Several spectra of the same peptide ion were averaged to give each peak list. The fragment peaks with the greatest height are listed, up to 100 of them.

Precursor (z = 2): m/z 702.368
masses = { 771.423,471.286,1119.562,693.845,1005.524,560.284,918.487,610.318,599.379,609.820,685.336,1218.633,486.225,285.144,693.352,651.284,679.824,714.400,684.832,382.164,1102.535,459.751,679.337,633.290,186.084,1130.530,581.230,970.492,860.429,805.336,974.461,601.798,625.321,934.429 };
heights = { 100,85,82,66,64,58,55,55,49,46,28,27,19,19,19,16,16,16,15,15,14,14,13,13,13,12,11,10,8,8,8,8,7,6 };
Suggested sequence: GQVNSFGDKPGGLK (prob. 99%)
Monoisotopic mass: 1402.7205 Da | Matched intensity: 82% | Bonds covered: 8 of 13
Fragment ions:
471.286 → y5
599.379 → y6
714.400 → y7
771.423 → y8
918.487 → y9
459.751 → y9^2+
1005.524 → y10
1119.562 → y11
560.284 → y11^2+
1218.633 → y12
609.820 → y12^2+
186.084 → b2
486.225 → b5
633.290 → b6
805.336 → b8
1102.535 → y11-NH3
382.164 → b4-NH3
693.352 → prec-H2O^2+
693.845 → prec-NH3^2+
610.318 → y12^2+ M+1

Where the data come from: Organism(s): Zea mays. Peptides were fragmented with CID.